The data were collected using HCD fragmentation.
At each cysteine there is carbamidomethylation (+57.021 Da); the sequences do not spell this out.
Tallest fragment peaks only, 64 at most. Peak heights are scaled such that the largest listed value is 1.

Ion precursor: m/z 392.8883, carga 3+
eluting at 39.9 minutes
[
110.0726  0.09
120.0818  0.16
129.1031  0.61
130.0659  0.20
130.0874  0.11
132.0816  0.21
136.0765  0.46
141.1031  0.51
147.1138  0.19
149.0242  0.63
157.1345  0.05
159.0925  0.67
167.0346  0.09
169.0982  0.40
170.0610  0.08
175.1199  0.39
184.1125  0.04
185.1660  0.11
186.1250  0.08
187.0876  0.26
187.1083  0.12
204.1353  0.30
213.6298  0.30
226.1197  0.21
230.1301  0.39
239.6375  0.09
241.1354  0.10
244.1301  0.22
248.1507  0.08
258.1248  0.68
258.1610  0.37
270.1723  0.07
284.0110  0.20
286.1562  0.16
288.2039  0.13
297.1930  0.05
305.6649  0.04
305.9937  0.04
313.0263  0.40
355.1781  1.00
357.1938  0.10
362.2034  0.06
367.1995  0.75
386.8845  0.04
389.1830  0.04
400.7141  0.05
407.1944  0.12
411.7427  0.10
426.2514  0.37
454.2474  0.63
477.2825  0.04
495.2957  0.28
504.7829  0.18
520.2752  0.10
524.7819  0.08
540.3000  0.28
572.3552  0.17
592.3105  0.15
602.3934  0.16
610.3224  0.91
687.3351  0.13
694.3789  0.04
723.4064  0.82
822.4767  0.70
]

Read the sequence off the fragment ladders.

The precursor ion (m/z 392.8883, charge 3+) has a neutral mass of 1175.643 Da.

y series | from C-terminus | start H2O + H+ (19.018):
y1 147.1138: +128.0960 = K
y2 204.1353: +57.0215 = G
y3 367.1995: +163.0642 = Y
y4 495.2957: +128.0962 = K
y5 610.3224: +115.0267 = D
y6 723.4064: +113.0840 = L/I
y7 822.4767: +99.0703 = V
What remains between the final y ion and the whole peptide (MH+)? 354.17 = an unresolved gap

b series | from N-terminus | start H+ (1.007):
b2 169.0982: +168.0909 = a gap (could be A + P, in either order)
b3 355.1781: +186.0799 = W
b4 454.2474: +99.0693 = V

Result: <168.0909>WVLDKYGK, incomplete where a mass is shown. L = Leu or Ile.

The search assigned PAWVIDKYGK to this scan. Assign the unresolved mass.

Gap 168.0909 -> PA (168.090)
Calculated mass 1175.634 Da; observed 1175.643 Da.

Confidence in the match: high
Matched peaks:
355.1781	b3
610.3224	y5
723.4064	y6
367.1995	y3
822.4767	y7
258.1248	int AW
159.0925	Imm-W
454.2474	b4
129.1031	y1-H2O
141.1031	a2
136.0765	Imm-Y
169.0982	b2
230.1301	int AW-CO
426.2514	a4
258.1610	int WV-CO
204.1353	y2
495.2957	y4
540.3000	y9^2
244.1301	int DK
147.1138	y1
504.7829	y8^2
286.1562	int WV
592.3105	y5-H2O
187.1083	y2-NH3
407.1944	int DKY
130.0874	y1-NH3
357.1938	int AWV
411.7427	y7^2
520.2752	int IDKY
239.6375	y4-NH3^2
248.1507	y4^2
186.1250	y2-H2O
362.2034	y6^2
477.2825	y4-H2O
305.6649	y5^2
386.8845	prec-H2O^3